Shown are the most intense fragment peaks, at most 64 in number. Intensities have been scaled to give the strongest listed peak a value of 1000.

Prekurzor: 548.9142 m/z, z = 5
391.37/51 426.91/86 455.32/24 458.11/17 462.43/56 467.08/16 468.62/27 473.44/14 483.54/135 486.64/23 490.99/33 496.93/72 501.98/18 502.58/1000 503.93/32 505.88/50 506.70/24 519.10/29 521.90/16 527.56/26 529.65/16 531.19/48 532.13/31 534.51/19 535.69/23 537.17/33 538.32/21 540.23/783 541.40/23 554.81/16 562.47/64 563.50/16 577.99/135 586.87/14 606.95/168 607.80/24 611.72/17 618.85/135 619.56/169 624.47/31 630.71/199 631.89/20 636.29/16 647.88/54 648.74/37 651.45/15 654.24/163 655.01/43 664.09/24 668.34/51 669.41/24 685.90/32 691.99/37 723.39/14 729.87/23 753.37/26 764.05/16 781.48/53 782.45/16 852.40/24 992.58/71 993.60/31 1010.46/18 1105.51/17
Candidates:
  AGAVNAALLAASILGGQHPQFHEALKR, probability 90%
Mods: none; Formula: C122H198N38O34; Monoisotopic mass: 2739.4933 Da; Error: +15.1 ppm; Bond coverage: 7 of 26; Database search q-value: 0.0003; Neutral mass: 2739.535 Da; Order not shown by the fragments: A1-L8, G15-R27
Ions assigned:
426.91  b10^2+
502.58  y13^3+
540.23  y14^3+
562.47  b13^2+
577.99  y15^3+
606.95  y16^3+
618.85  b14^2+
630.71  y17^3+
654.24  y18^3+
668.34  b8
669.41  b8 M+1
781.48  b9
782.45  b9 M+1
852.40  b10
992.58  b12-H2O

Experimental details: Sample conditions: organism: Azotobacter chroococcum; strain: NCIMB 8003; material: cells. Proteins were cut into peptides with trypsin. The spectra come from Orbitrap Fusion, and fragmentation was by CID. Fragment m/z values are accurate only to about 0.5.